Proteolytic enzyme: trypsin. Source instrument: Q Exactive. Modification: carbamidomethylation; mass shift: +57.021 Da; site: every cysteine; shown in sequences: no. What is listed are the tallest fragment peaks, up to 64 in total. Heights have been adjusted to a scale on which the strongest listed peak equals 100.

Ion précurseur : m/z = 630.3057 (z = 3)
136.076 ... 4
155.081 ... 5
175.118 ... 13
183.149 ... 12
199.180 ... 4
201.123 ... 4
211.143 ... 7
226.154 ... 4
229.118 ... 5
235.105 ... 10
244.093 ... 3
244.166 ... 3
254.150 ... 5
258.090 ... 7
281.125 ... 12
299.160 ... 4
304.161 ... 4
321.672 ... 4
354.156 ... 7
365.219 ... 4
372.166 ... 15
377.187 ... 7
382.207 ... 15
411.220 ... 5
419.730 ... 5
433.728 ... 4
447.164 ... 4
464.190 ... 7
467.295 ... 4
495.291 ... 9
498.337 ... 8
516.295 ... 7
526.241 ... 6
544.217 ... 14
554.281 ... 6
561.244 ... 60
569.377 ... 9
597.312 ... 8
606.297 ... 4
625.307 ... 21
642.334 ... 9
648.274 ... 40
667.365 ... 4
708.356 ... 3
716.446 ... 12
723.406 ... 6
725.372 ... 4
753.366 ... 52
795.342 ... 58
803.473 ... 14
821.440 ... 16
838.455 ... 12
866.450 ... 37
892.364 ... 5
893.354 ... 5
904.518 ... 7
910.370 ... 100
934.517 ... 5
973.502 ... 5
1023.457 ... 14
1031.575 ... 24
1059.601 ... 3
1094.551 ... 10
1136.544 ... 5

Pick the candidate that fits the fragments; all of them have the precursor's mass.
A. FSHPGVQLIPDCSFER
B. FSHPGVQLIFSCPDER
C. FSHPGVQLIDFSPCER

Result: C, FSHPGVQLIDFSPCER. Matching the b and y ions to the spectrum gives 13 for A, 13 for B and 19 for C.

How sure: near certain, 99%
Explained peaks: 155.081 is internal-PG; 175.118 is y1; 201.123 is internal-ID-CO; 229.118 is internal-ID; 235.105 is b2; 254.150 is internal-PGV; 258.090 is internal-PC; 281.125 is y4(2+); 304.161 is y2; 354.156 is b3-H2O; 372.166 is b3; 377.187 is b7(2+); 382.207 is internal-PGVQ; 433.728 is b8(2+); 447.164 is y3-NH3; 464.190 is y3; 495.291 is internal-PGVQL; 526.241 is b5; 544.217 is y4-NH3; 561.244 is y4; 597.312 is a6; 625.307 is b6; 648.274 is y5; 725.372 is a7; 753.366 is b7; 795.342 is y6; 838.455 is a8; 866.450 is b8; 892.364 is y7-H2O; 910.370 is y7; 1023.457 is y8; 1094.551 is b10; 1136.544 is y9